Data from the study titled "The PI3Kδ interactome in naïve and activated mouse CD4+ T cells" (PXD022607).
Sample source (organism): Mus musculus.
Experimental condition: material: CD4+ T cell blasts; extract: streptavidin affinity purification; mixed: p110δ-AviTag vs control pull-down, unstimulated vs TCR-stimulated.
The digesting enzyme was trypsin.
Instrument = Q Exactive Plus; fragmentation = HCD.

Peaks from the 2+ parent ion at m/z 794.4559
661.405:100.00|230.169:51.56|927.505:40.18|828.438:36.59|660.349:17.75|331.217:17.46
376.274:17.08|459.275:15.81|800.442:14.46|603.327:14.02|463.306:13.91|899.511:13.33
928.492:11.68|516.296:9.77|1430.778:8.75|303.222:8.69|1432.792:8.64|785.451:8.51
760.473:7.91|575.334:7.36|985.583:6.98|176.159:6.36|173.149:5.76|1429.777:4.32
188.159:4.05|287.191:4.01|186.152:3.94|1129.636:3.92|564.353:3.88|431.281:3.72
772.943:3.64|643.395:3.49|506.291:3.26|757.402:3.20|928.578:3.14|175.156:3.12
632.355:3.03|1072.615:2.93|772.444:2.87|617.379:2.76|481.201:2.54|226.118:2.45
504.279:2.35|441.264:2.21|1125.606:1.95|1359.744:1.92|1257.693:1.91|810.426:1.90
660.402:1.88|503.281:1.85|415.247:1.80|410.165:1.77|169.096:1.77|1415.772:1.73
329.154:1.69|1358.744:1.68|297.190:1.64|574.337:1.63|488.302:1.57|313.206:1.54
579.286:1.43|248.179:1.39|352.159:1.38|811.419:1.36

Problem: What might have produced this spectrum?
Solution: (tmt)-TQGSGPAVPTSK(tmt) (secure)

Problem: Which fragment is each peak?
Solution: 169.10 (int. PA), 226.12 (int. GPA), 230.17 (intact tag), 303.22 (a1+), 331.22 (b1+), 376.27 (y1+), 431.28 (a2+), 441.26 (b2-H2O+), 459.28 (b2+), 463.31 (y2+), 488.30 (a3+), 516.30 (b3+), 564.35 (y3+), 575.33 (a4+), 603.33 (b4+), 632.36 (a5+), 643.40 (y4-H2O+), 660.35 (b5+), 661.41 (y4+), 757.40 (b6+), 760.47 (y5+), 785.45 (precursor-H2O++), 800.44 (a7+), 810.43 (b7-H2O+), 811.42 (b7-NH3+), 828.44 (b7+), 899.51 (a8+), 927.51 (b8+), 985.58 (y8+), 1072.62 (y9+), 1125.61 (b10+), 1129.64 (y10+), 1257.69 (y11+)

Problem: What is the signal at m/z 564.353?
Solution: m/z: 564.353 | Ion: y3+ | Description: the last 3 residues (TSK), charge 1+

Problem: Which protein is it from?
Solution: DNA polymerase eta (Polh, Q9JJN0), residues 462 to 473.

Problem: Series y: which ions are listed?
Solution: y1, y2, y3, y4, y5, y8, y9, y10 and y11.